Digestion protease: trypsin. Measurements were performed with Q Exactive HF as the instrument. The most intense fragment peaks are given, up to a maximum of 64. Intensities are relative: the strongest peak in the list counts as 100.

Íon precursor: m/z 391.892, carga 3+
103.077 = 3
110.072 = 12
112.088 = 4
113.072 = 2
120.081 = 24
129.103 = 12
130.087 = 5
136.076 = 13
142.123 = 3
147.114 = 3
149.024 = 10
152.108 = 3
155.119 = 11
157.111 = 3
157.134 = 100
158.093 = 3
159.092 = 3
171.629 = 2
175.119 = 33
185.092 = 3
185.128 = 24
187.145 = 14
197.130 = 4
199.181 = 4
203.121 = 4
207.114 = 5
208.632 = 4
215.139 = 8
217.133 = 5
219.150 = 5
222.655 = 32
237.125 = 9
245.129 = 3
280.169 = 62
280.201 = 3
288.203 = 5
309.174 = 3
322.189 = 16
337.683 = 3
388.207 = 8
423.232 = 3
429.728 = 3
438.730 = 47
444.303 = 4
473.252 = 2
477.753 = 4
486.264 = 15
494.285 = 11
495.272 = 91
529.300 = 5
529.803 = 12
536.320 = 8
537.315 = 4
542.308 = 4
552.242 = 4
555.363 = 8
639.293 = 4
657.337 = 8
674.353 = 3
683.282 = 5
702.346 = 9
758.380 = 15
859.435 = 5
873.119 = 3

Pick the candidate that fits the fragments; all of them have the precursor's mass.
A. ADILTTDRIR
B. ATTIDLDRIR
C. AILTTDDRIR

C: AILTTDDRIR.

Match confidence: 0.99
Assigned peaks: 112.088 = Imm-R-NH3, 157.134 = a2, 158.093 = y1-NH3, 175.119 = y1, 185.128 = b2, 187.145 = int LT-CO, 197.130 = int LT-H2O, 215.139 = int LT, 222.655 = y3++, 280.169 = y4++, 280.201 = b3-H2O, 288.203 = y2, 337.683 = y5++, 388.207 = y6++, 429.728 = y7-H2O++, 438.730 = y7++, 444.303 = y3, 486.264 = y8-H2O++, 495.272 = y8++, 542.308 = y4-NH3, 657.337 = y5-NH3, 674.353 = y5, 758.380 = y6-NH3